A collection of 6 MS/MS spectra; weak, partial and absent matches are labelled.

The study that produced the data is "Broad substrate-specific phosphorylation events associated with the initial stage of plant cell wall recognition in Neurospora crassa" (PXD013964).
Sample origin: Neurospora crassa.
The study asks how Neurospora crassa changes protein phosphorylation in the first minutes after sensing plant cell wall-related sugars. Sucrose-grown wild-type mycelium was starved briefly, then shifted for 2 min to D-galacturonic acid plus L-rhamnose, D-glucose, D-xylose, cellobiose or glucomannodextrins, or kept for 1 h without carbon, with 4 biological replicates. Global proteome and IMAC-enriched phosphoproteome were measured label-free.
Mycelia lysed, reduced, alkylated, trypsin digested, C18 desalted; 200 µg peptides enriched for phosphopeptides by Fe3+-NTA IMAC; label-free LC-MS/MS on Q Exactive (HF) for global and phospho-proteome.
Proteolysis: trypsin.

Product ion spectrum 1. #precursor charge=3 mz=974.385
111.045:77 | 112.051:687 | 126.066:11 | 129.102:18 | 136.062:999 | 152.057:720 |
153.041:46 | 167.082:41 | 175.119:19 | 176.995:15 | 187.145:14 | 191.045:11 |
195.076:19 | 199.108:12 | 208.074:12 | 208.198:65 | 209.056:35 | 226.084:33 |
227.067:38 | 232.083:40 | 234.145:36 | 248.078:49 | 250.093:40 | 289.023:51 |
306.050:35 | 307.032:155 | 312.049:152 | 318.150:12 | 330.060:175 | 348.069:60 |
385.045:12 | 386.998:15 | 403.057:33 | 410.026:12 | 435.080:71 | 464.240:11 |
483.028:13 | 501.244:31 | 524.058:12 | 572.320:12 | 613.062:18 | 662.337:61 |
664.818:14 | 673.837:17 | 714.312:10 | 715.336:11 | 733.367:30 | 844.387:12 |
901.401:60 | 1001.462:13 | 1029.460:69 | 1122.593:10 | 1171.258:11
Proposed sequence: ADSARPSTDQPS[+79.9663]PENT[+79.9663]EDEAPTTESK via the M+1 peak, 0.85
Calculated mass: 2919.1332 Da
Share of listed intensity explained: 8%
Cleavages seen: 7 of 25
Protein: TATA element modulatory factor 1 TATA binding domain-containing protein (NCU02968, Q1K951)
Location: 176-201
Order not shown by the fragments: A1-R5, P6-D9, P11-E19, P21-T22, T23-E24, S25-K26
Annotation: 129.102 is y(1)-H2O, 234.145 is y(2), 464.240 is y(4), 501.244 is b(5), 662.337 is y(6), 733.367 is y(7), 901.401 is b(9), 1001.462 is a(10), 1029.460 is b(10)

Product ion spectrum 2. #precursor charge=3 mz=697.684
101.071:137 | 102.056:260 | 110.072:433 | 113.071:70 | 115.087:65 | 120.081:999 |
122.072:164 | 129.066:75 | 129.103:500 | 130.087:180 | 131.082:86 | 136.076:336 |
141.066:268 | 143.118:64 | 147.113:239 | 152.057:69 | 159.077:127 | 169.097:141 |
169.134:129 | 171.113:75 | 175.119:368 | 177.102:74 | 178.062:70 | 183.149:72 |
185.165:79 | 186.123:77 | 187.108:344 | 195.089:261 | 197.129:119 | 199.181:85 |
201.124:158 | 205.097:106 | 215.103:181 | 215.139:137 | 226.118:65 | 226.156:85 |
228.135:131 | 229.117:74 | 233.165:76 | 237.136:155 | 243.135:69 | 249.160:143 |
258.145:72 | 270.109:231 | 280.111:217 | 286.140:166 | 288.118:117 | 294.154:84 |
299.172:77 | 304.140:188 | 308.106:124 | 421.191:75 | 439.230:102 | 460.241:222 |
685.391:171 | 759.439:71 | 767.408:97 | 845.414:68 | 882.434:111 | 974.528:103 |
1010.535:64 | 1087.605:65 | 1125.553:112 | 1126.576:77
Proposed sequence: GTEIFGFNVDKDNTITYR via the M+1 peak, 0.90
Calculated mass: 2089.0116 Da
Share of listed intensity explained: 34%
Cleavages seen: 9 of 17
Protein: 1,4-alpha-glucan-branching enzyme (NCU05429, V5IQZ6)
Location: 71-88
Order not shown by the fragments: G1-T2, F5-V9, N13-I15, T16-Y17
Annotation: 102.056 is Imm-E, 120.081 is Imm-F, 131.082 is a(2), 136.076 is Imm-Y, 141.066 is b(2)-H2O, 159.077 is b(2), 175.119 is y(1), 270.109 is b(3)-H2O, 288.118 is b(3), 439.230 is y(3), 767.408 is y(6), 845.414 is y(14)^2, 882.434 is y(7), 1010.535 is y(8), 1125.553 is y(9)

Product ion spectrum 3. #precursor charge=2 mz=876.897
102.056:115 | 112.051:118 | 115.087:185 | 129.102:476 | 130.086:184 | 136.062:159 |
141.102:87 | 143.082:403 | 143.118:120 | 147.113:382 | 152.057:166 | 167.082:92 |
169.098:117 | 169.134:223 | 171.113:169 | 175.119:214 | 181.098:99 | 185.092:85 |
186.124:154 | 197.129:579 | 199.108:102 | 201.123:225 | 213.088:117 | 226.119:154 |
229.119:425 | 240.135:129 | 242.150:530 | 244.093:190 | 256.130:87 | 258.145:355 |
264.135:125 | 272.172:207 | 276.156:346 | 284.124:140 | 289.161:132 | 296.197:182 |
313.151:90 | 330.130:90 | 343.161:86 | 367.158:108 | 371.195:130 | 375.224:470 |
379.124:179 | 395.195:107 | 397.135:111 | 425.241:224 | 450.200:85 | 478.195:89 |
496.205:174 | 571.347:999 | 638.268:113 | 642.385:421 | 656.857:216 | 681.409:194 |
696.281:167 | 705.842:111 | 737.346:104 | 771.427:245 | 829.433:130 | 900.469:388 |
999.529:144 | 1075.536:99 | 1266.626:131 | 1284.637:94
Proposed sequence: AAVET[+79.9663]SDVEEAPVVEK, 0.55; else AAVETS[+79.9663]DVEEAPVVEK, 0.40
Too few site-determining ions to place the modification firmly.
Protein: Uncharacterized protein (NCU01283, V5IMD1)
Location: 671-686
Annotation under the best match: 102.056 is Imm-E, 115.087 is a(2), 129.102 is y(1)-H2O, 130.086 is y(1)-NH3, 141.102 is AP-CO internal, 143.082 is b(2), 143.118 is AV-CO internal, 147.113 is y(1), 169.098 is AP internal, 169.134 is PV-CO internal, 171.113 is AV internal, 197.129 is PV internal, 201.123 is VE-CO internal, 229.119 is VE internal, 242.150 is b(3), 258.145 is y(2)-H2O, 276.156 is y(2), 296.197 is PVV internal, 330.130 is EEA internal, 371.195 is b(4), 375.224 is y(3), 425.241 is PVVE internal, 571.347 is y(5), 642.385 is y(6), 771.427 is y(7), 900.469 is y(8), 999.529 is y(9), 1284.637 is y(12)-H3PO4

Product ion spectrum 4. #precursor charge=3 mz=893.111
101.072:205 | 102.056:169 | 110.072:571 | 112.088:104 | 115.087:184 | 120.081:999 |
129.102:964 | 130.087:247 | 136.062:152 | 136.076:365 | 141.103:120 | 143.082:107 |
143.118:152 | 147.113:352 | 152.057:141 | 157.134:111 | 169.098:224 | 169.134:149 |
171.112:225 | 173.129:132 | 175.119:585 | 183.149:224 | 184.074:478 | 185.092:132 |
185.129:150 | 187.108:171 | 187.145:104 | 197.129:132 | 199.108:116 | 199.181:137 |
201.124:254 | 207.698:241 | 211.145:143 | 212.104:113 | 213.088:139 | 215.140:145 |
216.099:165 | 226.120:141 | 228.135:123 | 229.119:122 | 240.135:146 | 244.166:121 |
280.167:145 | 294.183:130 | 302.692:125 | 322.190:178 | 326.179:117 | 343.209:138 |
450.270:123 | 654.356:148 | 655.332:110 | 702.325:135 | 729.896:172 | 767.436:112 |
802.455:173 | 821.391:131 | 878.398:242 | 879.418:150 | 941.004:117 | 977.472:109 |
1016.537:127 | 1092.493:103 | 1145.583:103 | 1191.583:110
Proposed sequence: TRDPALLETC[+57.0215]DIVVDVGGEYEPAR via the M+2 peak, 0.90
Calculated mass: 2674.2908 Da
Share of listed intensity explained: 19%
Cleavages seen: 9 of 23
Protein: MYG1 protein (NCU03859, Q7RW75)
Location: 62-85
Order not shown by the fragments: T1-L6, E8-V13, G18-E21, P22-A23
Annotation: 102.056 is Imm-E, 112.088 is Imm-R-NH3, 136.076 is Imm-Y, 175.119 is y(1), 326.179 is y(3)-NH3, 343.209 is y(3), 654.356 is b(6), 767.436 is b(7), 821.391 is y(7), 878.398 is y(8), 977.472 is y(9), 1092.493 is y(10), 1191.583 is y(11)

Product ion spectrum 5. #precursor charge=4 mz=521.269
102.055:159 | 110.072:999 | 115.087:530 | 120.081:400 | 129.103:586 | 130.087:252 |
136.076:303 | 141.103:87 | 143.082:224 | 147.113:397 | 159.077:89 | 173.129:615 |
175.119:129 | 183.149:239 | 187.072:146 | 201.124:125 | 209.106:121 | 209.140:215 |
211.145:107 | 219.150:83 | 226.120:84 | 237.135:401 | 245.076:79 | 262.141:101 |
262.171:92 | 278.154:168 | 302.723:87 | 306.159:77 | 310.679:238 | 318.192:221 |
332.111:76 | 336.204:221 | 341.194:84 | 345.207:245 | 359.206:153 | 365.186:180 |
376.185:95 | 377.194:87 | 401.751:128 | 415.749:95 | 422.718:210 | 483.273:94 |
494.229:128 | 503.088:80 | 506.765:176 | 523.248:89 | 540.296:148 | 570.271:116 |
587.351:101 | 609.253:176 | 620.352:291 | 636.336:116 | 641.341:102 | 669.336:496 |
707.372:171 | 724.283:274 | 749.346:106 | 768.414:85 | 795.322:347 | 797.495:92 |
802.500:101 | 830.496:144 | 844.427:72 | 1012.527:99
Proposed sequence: AAPSRPLS[+79.9663]PLPAHALFNDK, 0.98
Calculated mass: 2081.0459 Da
Share of listed intensity explained: 39%
Cleavages seen: 10 of 18
Protein: Probable ATP-citrate synthase subunit 1 (B14D6.310, Q8X097)
Location: 34-52
Order not shown by the fragments: P3-R5, P6-L10, P11-A12
Annotation: 110.072 is Imm-H, 115.087 is a(2), 120.081 is Imm-F, 129.103 is y(1)-H2O, 130.087 is y(1)-NH3, 143.082 is b(2), 147.113 is y(1), 262.141 is y(2), 306.159 is PAH internal, 341.194 is PSR internal, 376.185 is y(3), 377.194 is PAHA internal, 422.718 is y(7)^2, 483.273 is b(5), 506.765 is y(9)^2, 523.248 is y(4), 636.336 is y(5), 707.372 is y(6), 844.427 is y(7), 1012.527 is y(9)

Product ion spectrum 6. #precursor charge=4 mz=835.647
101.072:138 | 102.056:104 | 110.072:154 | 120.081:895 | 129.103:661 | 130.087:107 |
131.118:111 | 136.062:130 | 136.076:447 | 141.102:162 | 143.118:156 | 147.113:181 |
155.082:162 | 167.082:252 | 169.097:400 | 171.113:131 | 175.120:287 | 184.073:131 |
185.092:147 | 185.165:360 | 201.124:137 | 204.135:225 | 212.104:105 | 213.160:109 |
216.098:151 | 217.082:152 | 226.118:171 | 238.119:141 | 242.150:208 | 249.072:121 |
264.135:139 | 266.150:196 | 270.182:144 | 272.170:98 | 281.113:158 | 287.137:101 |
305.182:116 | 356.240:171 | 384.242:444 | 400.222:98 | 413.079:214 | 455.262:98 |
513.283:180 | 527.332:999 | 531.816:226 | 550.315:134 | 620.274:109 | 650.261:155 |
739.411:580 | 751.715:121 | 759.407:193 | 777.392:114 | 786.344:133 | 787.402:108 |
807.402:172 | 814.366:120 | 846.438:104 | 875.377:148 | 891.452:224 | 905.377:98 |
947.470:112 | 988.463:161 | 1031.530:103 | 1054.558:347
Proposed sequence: no reliable match